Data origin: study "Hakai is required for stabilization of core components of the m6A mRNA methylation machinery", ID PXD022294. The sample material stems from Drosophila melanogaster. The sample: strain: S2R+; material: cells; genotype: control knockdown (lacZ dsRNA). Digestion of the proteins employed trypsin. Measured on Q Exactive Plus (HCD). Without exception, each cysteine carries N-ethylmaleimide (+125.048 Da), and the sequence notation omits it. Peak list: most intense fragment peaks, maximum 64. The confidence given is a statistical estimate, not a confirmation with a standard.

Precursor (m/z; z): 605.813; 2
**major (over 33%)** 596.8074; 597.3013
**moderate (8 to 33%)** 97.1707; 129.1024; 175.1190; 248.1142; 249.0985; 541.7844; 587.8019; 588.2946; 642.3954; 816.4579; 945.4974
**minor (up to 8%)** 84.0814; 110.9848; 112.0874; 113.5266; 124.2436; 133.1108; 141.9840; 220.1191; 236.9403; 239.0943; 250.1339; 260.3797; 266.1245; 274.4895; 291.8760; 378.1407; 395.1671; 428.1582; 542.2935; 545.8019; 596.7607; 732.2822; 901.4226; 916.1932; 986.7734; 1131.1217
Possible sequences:
#1 QHESSPEIKR - confident, 99%
Modifications: none; Chemical formula: C50H83N17O18; Calculated mass: 1209.6102 Da; Share of listed intensity explained: 72%; Bond coverage: 5 of 9; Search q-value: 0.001; Organism: Drosophila melanogaster; Neutral mass: 1209.611 Da; Residues whose order the peaks leave open: P6-K9
Peak labels:
84.0814,immonium K-NH3
112.0874,immonium R-NH3
175.1190,y1
248.1142,b2-H2O
249.0985,b2-NH3
266.1245,b2
378.1407,b3-NH3
395.1671,b3
541.7844,y9++
596.8074,p-H2O++
597.3013,p-NH3++
642.3954,y5
816.4579,y7
945.4974,y8